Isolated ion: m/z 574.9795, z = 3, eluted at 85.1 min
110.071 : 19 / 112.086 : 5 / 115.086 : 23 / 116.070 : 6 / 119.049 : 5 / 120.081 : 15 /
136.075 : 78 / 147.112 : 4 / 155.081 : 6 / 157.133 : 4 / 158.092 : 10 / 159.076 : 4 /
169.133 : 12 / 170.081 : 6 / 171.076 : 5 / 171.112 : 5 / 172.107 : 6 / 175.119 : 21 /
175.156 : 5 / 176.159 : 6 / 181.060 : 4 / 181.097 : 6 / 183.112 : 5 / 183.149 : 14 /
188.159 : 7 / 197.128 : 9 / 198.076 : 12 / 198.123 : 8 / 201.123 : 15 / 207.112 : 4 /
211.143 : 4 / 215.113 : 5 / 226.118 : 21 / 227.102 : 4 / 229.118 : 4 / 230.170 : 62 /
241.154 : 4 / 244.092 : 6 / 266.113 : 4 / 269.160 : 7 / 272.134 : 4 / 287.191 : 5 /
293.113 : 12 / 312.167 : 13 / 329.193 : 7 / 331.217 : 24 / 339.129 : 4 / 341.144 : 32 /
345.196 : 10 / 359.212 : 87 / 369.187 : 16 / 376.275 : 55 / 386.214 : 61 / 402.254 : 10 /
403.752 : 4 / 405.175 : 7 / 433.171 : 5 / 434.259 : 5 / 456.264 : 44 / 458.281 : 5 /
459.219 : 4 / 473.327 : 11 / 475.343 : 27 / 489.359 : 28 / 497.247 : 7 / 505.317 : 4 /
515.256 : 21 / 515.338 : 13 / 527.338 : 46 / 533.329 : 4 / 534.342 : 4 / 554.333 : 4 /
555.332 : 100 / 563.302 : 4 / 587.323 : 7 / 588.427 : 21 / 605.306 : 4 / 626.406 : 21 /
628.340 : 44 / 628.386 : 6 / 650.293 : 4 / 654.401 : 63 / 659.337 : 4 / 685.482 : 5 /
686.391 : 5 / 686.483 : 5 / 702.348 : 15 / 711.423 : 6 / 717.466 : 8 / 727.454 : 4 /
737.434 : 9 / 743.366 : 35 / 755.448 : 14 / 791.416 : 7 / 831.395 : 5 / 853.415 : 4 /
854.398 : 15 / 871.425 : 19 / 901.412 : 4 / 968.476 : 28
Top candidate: [TMT6plex]-EPVVTPQDLEGPGR
Confidence: very strong
Chemical formula: C72[13C]4H124N19[15N]O25
Mass error: +0.9 ppm
Explained intensity: 60%
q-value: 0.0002
Protein match: Microtubule-associated protein 1S (MAP1S, Q66K74)
Position in protein: 456-469
Species: Homo sapiens
Fragment assignments:
- 112.09: Imm-R-NH3
- 155.08: GP internal
- 158.09: y1-NH3
- 169.13: PV-CO internal
- 175.12: y1
- 183.11: VT-H2O internal
- 197.13: PV internal
- 198.12: PQ-CO internal
- 201.12: VT internal
- 215.11: y2-NH3
- 226.12: PQ internal
- 229.12: DL internal
- 230.17: tag ion
- 244.09: QD internal
- 312.17: y3-NH3
- 329.19: y3
- 331.22: a1
- 341.14: PQD internal
- 359.21: b1
- 369.19: y4-NH3
- 386.21: y4
- 456.26: b2
- 497.25: y5-H2O
- 515.26: y5
- 527.34: a3
- 555.33: b3
- 626.41: a4
- 628.34: y6
- 654.40: b4
- 727.45: a5
- 737.43: b5-H2O
- 743.37: y7
- 755.45: b5
- 853.42: y8-H2O
- 854.40: y8-NH3
- 871.43: y8
- 968.48: y9

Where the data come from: The sample is from Homo sapiens. The digestion used trypsin. For these measurements the instrument was Q Exactive.